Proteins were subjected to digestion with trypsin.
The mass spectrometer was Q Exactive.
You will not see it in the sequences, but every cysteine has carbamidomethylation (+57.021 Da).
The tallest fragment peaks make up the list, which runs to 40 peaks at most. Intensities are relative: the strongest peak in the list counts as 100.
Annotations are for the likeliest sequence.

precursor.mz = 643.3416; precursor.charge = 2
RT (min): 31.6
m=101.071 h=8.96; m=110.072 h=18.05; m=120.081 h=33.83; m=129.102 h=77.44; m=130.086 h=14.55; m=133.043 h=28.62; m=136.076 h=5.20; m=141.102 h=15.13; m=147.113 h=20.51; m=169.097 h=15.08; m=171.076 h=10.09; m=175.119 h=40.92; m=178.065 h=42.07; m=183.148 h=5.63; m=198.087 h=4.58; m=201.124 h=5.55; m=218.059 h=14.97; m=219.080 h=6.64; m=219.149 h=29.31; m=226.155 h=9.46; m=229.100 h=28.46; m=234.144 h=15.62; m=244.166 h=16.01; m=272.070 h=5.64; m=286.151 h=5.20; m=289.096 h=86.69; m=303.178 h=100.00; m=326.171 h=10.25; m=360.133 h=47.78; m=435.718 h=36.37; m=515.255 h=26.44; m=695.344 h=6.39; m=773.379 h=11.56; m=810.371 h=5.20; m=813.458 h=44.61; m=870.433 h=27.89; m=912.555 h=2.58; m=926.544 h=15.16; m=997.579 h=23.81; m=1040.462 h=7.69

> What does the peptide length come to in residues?
Peptide length = 11 residues.

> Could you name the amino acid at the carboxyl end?
It is arginine (R).

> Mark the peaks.
y1 (175.119); y2 (303.178); y4 (515.255); y7 (813.458); y8 (926.544); y9 (997.579); b2 (289.096); b3 (360.133); y2-NH3 (286.151); b2-NH3 (272.070); a1 (133.043); internal KP (226.155); Imm-Q (101.071)

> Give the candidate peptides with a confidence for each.
CQALGLKPDQR
Estimated probability: 90%
Other candidates: -

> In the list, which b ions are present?
b2 and b3.